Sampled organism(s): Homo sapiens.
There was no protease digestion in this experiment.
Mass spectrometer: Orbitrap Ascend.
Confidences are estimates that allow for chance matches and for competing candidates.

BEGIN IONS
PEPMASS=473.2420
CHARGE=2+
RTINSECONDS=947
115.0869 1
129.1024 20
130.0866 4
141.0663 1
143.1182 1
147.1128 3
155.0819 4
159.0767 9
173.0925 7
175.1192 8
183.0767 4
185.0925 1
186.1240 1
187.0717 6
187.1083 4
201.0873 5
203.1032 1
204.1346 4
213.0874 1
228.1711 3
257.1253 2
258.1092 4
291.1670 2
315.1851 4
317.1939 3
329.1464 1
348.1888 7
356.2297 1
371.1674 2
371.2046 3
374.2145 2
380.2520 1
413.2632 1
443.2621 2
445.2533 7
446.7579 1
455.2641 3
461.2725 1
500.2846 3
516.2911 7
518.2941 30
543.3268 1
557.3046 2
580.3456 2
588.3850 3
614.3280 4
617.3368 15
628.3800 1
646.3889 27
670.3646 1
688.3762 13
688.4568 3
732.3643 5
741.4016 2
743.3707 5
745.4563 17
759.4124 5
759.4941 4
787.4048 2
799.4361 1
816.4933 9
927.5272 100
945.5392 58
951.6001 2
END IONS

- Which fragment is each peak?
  [(175.1192, "y1"), (374.2145, "y3"), (445.2533, "y4"), (516.2911, "y5"), (617.3368, "y6"), (688.3762, "y7"), (759.4124, "y8"), (187.0717, "b2"), (258.1092, "b3"), (329.1464, "b4"), (670.3646, "y7-H2O"), (741.4016, "y8-H2O"), (371.2046, "y8-H2O++"), (159.0767, "a2")]

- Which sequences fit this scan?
  DAAATAAAQR
Confidence: secure, 99%
Lower-ranked matches: -
Probably co-isolated: EAVKGIGSGK/2 at m/z 473.27, with y1 147.1128, b2 201.0873, y2 204.1346, y3 291.1670, y4 348.1888, y5 461.2725, y6 518.2941, y7 646.3889, y8 745.4563, b9 799.4361, y9 816.4933